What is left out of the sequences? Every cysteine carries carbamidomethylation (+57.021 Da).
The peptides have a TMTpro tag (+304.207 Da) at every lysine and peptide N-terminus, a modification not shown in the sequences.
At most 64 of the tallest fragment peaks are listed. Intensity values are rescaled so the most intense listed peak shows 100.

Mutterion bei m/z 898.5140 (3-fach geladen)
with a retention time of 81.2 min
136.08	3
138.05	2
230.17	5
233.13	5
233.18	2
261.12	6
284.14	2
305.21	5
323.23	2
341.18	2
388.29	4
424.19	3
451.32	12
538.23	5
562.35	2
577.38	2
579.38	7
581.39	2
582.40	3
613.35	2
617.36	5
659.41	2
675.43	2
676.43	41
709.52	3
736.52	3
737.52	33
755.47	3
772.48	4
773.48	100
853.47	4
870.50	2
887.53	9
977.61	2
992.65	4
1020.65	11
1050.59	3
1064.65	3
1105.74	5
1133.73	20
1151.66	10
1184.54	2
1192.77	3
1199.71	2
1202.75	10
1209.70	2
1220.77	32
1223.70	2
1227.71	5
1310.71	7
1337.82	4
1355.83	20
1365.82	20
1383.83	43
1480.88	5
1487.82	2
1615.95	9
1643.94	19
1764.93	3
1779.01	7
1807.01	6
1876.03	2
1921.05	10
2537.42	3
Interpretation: KPWLSYPYYNPPQK
P(correct): 99%
Modifications: only the fixed ones | Molecular formula: C112[13C]21H196N22[15N]6O30 | Theoretical neutral mass: 2692.5199 Da | Share of listed intensity explained: 85% | Bonds covered: 12 of 13 | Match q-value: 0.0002 | Protein's organism: Rattus norvegicus | Observed mass: 2692.520 Da | Order not shown by the fragments: P2-W3
Explained peaks:
imm(Y)	136.08
internal-YP-CO	233.13
internal-YP	261.12
internal-PW	284.14
whole tag	305.21
internal-YPY	424.19
y1	451.32
internal-PYYN	538.23
y2-NH3	562.35
y2	579.38
y3-NH3	659.41
y3	676.43
a1	709.52
b1	737.52
y4-H2O	755.47
y4	773.48
y5-NH3	870.50
y5	887.53
a3	992.65
b3	1020.65
y6	1050.59
a4	1105.74
b4	1133.73
a5	1192.77
b5-H2O	1202.75
b5	1220.77
y8	1310.71
a6	1355.83
b6-H2O	1365.82
b6	1383.83
b7	1480.88
a8	1615.95
b8	1643.94
a9	1779.01
b9	1807.01
b10	1921.05

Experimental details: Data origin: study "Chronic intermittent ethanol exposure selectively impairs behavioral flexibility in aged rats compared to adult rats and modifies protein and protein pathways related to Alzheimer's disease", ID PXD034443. Taxon: Rattus norvegicus. Peptides were produced with trypsin as the protease. The experiment used Q Exactive HF as its mass spectrometer.